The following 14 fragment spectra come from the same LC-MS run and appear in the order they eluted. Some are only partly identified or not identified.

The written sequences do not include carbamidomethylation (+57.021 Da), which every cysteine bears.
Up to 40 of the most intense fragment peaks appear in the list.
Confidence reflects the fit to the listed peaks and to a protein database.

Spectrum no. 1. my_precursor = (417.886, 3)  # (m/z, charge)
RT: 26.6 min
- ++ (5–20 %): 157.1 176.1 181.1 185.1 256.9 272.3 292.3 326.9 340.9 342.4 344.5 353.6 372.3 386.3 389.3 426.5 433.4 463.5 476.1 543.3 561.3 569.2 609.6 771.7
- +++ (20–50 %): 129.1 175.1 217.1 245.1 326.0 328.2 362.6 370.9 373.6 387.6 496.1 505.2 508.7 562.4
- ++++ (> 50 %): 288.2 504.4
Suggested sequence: DEVHQNQILR, confident, 99%
Marked peaks: 504.4 y8++, 288.2 y2, 245.1 b2, 217.1 a2, 175.1 y1, 362.6 b6++, 771.7 y6, 386.3 y6++, 569.2 y9++, 157.1 y1-H2O, 426.5 b7++

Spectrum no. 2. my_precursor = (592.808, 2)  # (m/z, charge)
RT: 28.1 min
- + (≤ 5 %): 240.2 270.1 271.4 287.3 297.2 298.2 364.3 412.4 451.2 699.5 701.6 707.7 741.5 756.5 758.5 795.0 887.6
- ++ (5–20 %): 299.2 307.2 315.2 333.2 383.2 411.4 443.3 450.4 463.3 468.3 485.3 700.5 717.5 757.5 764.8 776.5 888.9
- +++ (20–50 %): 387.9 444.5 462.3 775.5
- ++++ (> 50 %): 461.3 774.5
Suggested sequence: (-17.03)-QSVLGQKPGCK, confident, 99%
Marked peaks: 461.3 y4, 774.5 y7, 775.5 y7 M+1, 387.9 y7++, 444.5 y8++, 462.3 y4 M+1, 468.3 b5, 411.4 b4 or b8++, 443.3 y4-H2O, 307.2 y2, 700.5 y6-NH3, 717.5 y6, 383.2 a4, 757.5 y7-NH3, 450.4 b5-H2O, 298.2 b3, 887.6 y8, 699.5 y6-H2O, 701.6 y6-NH3 M+1, 364.3 y3, 756.5 y7-H2O, 758.5 y7-NH3 M+1

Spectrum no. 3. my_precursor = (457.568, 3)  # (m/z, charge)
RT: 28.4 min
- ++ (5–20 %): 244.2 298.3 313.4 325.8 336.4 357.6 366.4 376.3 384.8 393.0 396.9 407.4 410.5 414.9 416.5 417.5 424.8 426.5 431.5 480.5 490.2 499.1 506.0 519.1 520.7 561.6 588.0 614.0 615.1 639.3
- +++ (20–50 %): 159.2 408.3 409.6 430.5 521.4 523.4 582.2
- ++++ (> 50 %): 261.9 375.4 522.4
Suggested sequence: GSWKM(+15.99)DKFLSR, confident, 99%
Marked peaks: 522.4 y4, 375.4 y3, 261.9 y4++ or y2, 523.4 y4 M+1, 409.6 y9+++, 159.2 W immonium, 614.0 y9++, 325.8 y5++, 499.1 b8++, 244.2 y2-H2O, 376.3 y3 M+1

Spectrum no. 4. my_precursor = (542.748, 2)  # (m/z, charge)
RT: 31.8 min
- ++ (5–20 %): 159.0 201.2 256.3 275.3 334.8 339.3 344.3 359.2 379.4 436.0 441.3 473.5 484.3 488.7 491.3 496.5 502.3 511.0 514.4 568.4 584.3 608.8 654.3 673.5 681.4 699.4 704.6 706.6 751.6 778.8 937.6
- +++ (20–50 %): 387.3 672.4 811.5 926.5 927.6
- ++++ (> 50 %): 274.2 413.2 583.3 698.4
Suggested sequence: SADLDGLHQE, confident, 99%
Marked peaks: 413.2 y3, 698.4 y6, 583.3 y5, 274.2 b3, 926.5 y8, 811.5 y7, 672.4 b7, 387.3 b4, 927.6 y8 M+1, 502.3 b5, 359.2 a4, 699.4 y6 M+1, 673.5 b7 M+1, 484.3 b5-H2O, 654.3 b7-H2O, 584.3 y5 M+1, 937.6 b9, 159.0 b2, 681.4 y6-NH3

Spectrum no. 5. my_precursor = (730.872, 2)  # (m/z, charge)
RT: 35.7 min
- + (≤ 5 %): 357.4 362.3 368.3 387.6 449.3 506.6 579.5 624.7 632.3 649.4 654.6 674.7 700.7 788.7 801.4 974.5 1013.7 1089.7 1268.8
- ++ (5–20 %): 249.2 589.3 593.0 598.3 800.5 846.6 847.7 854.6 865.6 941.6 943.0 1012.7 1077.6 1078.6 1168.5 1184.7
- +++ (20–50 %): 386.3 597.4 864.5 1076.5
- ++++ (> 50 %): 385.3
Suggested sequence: YLGDASKEPDPLR, confident, 99%
Marked peaks: 385.3 y3, 597.4 y5, 1076.5 b10, 864.5 b8, 386.3 y3 M+1, 598.3 y5 M+1, 593.0 y11++, 249.2 a2, 1012.7 y9, 854.6 y7, 1077.6 b10 M+1, 846.6 b8-H2O, 941.6 y8, 1184.7 y11, 865.6 b8 M+1, 589.3 b6-H2O, 847.7 b8-H2O M+1, 1013.7 y9 M+1, 1268.8 b12-H2O, 449.3 b4, 649.4 y12++

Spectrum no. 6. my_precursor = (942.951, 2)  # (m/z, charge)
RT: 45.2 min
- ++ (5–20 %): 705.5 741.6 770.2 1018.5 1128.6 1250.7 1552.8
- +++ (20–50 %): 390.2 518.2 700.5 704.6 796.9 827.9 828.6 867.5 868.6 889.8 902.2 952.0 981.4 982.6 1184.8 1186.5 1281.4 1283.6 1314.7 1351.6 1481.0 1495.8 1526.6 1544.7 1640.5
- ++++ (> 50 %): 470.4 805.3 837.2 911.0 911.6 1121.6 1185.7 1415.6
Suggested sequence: IVKETEGM(+15.99)NYWQGWK, confident, 99%
Marked peaks: 837.2 y13++, 1185.7 y9, 1415.6 y11, 470.4 b4, 1544.7 y12, 1186.5 y9 M+1, 704.6 y5, 1314.7 y10, 700.5 b6, 518.2 y4, 1495.8 b12, 390.2 y3, 981.4 y7, 867.5 y6, 1526.6 y12-H2O, 1018.5 b9, 1552.8 b13, 1128.6 y8, 705.5 y5 M+1

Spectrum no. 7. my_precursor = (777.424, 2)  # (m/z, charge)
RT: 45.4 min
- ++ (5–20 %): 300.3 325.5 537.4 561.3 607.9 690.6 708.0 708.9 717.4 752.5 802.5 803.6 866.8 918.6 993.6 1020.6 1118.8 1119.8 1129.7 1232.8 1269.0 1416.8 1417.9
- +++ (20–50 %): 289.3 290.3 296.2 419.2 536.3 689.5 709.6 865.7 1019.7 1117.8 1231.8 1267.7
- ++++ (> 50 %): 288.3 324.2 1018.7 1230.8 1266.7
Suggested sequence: HWLVTDIKGTDIR, confident, 99%
Marked peaks: 288.3 y2, 1266.7 b11, 1018.7 y9, 1230.8 y11, 324.2 b2, 1117.8 y10, 1267.7 b11 M+1, 419.2 b3-H2O, 1019.7 y9 M+1, 1231.8 y11 M+1, 689.5 y6, 536.3 b4, 865.7 b7, 296.2 a2, 1118.8 y10 M+1, 802.5 y7, 708.9 y12++, 561.3 y5, 537.4 b4 M+1, 1416.8 y12, 752.5 b6, 1417.9 y12 M+1, 993.6 b8, 866.8 b7 M+1

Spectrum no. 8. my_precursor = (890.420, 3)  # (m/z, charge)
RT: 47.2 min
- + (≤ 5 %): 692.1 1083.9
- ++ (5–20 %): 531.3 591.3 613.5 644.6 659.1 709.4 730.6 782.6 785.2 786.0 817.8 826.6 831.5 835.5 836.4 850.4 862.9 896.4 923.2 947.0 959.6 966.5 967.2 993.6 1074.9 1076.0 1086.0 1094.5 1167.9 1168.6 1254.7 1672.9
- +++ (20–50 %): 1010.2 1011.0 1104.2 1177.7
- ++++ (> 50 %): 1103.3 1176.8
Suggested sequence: FAVFGESSSSGTEMNNKNFSKLCK, probable, 90%
Marked peaks: 1103.3 y20++, 1176.8 y21++, 1010.2 y18++, 1074.9 y19++, 896.4 y7, 966.5 y17++, 923.2 y16++, 709.4 b14++, 817.8 y22+++, 782.6 y6, 531.3 y4-NH3

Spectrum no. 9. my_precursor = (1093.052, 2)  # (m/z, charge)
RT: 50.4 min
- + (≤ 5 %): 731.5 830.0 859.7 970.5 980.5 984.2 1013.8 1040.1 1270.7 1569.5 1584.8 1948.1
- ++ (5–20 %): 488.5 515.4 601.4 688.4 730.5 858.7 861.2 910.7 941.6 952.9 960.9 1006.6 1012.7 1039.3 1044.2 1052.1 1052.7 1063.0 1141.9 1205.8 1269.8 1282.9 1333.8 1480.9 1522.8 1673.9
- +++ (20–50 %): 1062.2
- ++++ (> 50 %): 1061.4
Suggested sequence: TVTFQQFQEAM(+15.99)KELGQKR, probable, 90%
Marked peaks: 601.4 y5, 488.5 y4, 1333.8 y11, 730.5 y6, 1480.9 y12, 858.7 y7, 1205.8 y10, 688.4 b6-NH3, 984.2 y16-H2O++, 731.5 y6 M+1, 1584.8 b13, 980.5 b8, 859.7 y7 M+1

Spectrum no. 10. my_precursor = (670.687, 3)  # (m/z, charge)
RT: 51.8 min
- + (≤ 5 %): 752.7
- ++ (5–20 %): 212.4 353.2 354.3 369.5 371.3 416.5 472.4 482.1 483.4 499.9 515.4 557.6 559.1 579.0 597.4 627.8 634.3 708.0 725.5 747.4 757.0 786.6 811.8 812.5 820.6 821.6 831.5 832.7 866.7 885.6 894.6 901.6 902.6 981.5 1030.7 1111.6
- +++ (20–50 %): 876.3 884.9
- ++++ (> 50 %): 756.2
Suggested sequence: (+42.01)-AKEEPPSISKDLQELQR, confident, 99%
Marked peaks: 756.2 y13++, 884.9 y15++, 876.3 y15-H2O++, 901.6 y7, 811.8 y14-H2O++, 786.6 y6, 353.2 b3-H2O, 371.3 b3, 820.6 y14++, 559.1 y9++, 902.6 y7 M+1, 981.5 b9, 416.5 y3, 515.4 y8++, 894.6 b8, 597.4 b5

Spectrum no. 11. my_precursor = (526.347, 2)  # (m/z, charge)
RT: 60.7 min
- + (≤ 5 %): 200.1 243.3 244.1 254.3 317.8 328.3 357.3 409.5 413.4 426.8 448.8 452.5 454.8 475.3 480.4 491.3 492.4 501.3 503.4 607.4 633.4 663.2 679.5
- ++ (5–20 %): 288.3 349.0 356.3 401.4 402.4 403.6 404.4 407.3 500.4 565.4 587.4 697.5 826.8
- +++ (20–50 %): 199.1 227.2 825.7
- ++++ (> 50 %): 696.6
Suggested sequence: LLEPVVIIR, confident, 99%
Marked peaks: 696.6 y6, 227.2 b2, 825.7 y7, 356.3 b3, 826.8 y7 M+1, 404.4 y7-H2O++, 697.5 y6 M+1, 401.4 y3, 288.3 y2, 500.4 y4, 349.0 y6++, 328.3 a3, 633.4 b6-H2O, 357.3 b3 M+1, 413.4 y7++, 501.3 y4 M+1, 679.5 y6-NH3

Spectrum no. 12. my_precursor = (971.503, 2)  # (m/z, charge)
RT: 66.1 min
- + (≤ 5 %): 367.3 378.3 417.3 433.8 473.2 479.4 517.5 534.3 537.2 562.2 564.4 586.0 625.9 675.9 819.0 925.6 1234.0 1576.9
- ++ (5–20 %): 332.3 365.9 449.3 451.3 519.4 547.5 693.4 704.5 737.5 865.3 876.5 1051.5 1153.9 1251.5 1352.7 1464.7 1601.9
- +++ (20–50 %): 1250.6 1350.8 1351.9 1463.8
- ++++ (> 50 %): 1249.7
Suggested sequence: FFALLTPTWKAETTCR, confident, 99%
Marked peaks: 1249.7 y10, 1350.8 y11, 1250.6 y10 M+1, 1351.9 y11 M+1, 1463.8 y12, 737.5 y6, 365.9 b3, 1464.7 y12 M+1, 865.3 y7, 693.4 b6, 451.3 a4, 1051.5 y8, 675.9 y11++, 537.2 y4, 479.4 b4, 1576.9 y13, 564.4 a5

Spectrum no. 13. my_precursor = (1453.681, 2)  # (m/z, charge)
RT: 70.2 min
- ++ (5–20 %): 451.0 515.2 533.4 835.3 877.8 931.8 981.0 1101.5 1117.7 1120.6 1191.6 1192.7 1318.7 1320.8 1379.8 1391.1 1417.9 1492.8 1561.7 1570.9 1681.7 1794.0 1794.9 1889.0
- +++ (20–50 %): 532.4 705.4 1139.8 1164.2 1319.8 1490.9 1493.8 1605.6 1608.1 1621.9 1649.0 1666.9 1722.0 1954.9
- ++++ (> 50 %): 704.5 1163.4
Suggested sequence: IGDSPIPGSGAYADDTAGAAAATGDGDILMR, possible, 60%
Marked peaks: 704.5 y6, 1490.9 y16, 532.4 y4, 1954.9 y20, 1605.6 y17, 705.4 y6 M+1, 1570.9 b17-H2O, 515.2 y4-NH3, 1101.5 y11-H2O, 1318.7 y14

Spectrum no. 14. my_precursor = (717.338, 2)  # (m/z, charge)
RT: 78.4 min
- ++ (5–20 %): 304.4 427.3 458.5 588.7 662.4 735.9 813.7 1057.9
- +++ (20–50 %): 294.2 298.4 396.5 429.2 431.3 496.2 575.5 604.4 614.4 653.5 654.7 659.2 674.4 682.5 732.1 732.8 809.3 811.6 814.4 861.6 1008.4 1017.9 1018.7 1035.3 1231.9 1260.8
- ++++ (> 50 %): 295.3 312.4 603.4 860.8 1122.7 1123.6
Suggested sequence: DPVDFEQWIER, confident, 98%
Marked peaks: 1122.7 y8, 603.4 y4, 860.8 y6, 312.4 b3, 604.4 y4 M+1, 1017.9 b8, 814.4 b7-NH3, 294.2 b3-H2O, 861.6 y6 M+1, 304.4 y2, 427.3 b4, 813.7 b7-H2O

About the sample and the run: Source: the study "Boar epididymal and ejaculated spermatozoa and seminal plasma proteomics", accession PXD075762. This sample is of Sus scrofa domesticus origin. Sample details: strain: Pietrain; material: epididymal spermatozoa; health: mature fertile; fraction: gel band 16; extract: SDS extraction, SDS-PAGE in-gel tryptic digest. Enzymatic digestion was performed using trypsin. Spectra were acquired by CID fragmentation; the instrument was LTQ Orbitrap Velos. MS2 resolution: low (0.5 m/z tolerance).